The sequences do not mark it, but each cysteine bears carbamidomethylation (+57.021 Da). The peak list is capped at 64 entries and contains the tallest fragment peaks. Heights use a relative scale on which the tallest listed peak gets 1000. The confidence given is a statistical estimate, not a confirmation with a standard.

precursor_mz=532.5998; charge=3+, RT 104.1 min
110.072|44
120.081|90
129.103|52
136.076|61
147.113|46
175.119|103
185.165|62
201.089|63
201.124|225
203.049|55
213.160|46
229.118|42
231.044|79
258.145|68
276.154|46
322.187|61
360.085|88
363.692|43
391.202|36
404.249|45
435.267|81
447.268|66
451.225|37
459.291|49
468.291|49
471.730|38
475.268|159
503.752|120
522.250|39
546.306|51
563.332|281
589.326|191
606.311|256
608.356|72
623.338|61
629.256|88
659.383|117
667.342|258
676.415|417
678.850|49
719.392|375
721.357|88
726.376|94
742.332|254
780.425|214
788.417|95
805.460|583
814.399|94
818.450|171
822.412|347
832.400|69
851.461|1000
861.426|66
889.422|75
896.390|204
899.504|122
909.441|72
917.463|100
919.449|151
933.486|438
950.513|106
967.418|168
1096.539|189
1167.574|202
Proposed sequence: DIAEAYDVLSDKEK
Match probability: 0.99
PTMs: none; Chemical formula: C69H110N16O27; Calculated monoisotopic mass: 1594.7726 Da; Error: +3.1 ppm; Cleavages seen: 10 of 13; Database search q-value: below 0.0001; Order not fixed by the main ion series: D1-I2, A3-E4, S10-D11
Labelled peaks: 933.49 [y8]; 719.39 [y6]; 606.31 [y5]; 201.12 [a2]; 1167.57 [y10]; 1096.54 [y9]; 818.45 [y7]; 258.15 [y2-H2O]; 136.08 [imm(Y)]; 129.10 [y1-H2O]; 276.15 [y2]; 147.11 [y1]; 404.25 [y3]; 229.12 [b2]

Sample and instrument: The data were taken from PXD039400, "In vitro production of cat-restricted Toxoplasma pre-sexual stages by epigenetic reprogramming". The study's record names Homo sapiens and Toxoplasma gondii RH. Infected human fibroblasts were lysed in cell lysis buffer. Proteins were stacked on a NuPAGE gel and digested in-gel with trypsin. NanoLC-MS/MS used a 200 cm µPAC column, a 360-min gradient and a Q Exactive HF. Recorded for this sample: strain: RH AP2XII-1 mAID / AP2XI-2 mAID; material: infected human foreskin fibroblast cells; genotype: AP2XII-1 and AP2XI-2 conditional double knockdown (auxin-inducible degron); treatment: indole-3-acetic acid (AP2 depletion); time: 48 h; medium: DMEM with 10% fetal bovine serum. The enzyme used for digestion was trypsin. MS instrument: Q Exactive HF.